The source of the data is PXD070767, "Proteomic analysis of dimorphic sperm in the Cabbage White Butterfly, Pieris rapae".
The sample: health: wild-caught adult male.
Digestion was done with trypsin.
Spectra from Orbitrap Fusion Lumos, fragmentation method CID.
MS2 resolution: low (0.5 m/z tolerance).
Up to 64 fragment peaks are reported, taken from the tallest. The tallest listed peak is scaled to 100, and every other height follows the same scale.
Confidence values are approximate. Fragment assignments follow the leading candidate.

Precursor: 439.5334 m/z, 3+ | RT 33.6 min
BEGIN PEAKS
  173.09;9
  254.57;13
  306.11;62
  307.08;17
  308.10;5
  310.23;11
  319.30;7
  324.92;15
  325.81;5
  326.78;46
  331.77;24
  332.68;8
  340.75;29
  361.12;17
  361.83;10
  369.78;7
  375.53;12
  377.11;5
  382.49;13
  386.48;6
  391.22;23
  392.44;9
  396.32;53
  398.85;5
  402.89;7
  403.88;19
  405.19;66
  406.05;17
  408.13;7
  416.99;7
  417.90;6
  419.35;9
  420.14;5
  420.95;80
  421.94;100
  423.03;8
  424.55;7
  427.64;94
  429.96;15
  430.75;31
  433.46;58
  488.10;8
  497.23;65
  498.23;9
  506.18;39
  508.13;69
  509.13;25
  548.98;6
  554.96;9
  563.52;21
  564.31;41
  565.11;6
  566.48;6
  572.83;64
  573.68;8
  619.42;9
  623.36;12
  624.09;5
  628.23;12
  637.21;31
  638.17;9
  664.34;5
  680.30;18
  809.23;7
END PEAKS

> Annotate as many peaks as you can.
y(2): 306.11
y(4): 508.13
y(4)^2+: 254.57
y(5): 637.21
y(5)^2+: 319.30
y(6)^2+: 375.53
y(9)^2+: 572.83
y(10)^2+: 623.36
b(2): 173.09
b(6): 680.30
b(6)^2+: 340.75
b(7): 809.23
b(7)^2+: 405.19
b(9)^2+: 506.18
y(5)-18^2+: 310.23
b(6)-18^2+: 331.77
b(7)-18^2+: 396.32
b(9)-18^2+: 497.23
prec-18^3+: 433.46
y(4) isotope: 509.13
y(5) isotope: 638.17

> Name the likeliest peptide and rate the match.
ATQHELESDMR (confident)

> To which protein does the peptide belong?
Tektin (PIBRA_LOCUS5726, A0A9P0TFG6, Pieris brassicae), residues 196 to 206 (shared; other genes: 1).

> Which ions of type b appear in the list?
b2, b6, b7 and b9.

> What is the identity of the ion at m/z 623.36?
m/z 623.36: y(10)^2+, the last 10 residues (TQHELESDMR), charge 2+.